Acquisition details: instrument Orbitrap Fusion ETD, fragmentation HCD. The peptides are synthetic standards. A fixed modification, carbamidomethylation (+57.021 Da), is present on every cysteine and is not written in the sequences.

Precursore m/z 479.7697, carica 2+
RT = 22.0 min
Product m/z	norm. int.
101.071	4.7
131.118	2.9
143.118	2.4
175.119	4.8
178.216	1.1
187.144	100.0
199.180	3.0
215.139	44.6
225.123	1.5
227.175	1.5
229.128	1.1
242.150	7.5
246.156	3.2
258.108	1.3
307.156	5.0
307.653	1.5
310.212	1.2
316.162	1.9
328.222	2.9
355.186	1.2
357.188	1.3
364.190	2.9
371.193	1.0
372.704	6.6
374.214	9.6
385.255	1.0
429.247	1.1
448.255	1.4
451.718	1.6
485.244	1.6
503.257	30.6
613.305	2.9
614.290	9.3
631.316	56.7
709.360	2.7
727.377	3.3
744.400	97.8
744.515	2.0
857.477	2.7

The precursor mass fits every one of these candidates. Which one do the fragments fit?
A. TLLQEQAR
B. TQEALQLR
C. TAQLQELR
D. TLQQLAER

TLLQEQAR, candidate A. Counting the matched b and y ions gives 12 for A, 3 for B, 3 for C and 6 for D.

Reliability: 0.99
Peak labels:
m/z 175.119: y1 +R
m/z 246.156: y2 +A
m/z 374.214: y3 +Q
m/z 503.257: y4 +E
m/z 631.316: y5 +Q
m/z 316.162: y5++
m/z 744.400: y6 +L
m/z 372.704: y6++
m/z 857.477: y7 +L
m/z 429.247: y7++
m/z 215.139: b2 +TL
m/z 328.222: b3 +L
m/z 229.128: y2-NH3
m/z 357.188: y3-NH3
m/z 485.244: y4-H2O
m/z 613.305: y5-H2O
m/z 614.290: y5-NH3
m/z 307.156: y5-H2O++
m/z 727.377: y6-NH3
m/z 364.190: y6-NH3++
m/z 310.212: b3-H2O
m/z 187.144: a2
m/z 199.180: internal LL-CO
m/z 227.175: internal LL
m/z 242.150: internal LQ
m/z 258.108: internal QE
m/z 371.193: internal LQE
m/z 101.071: immonium Q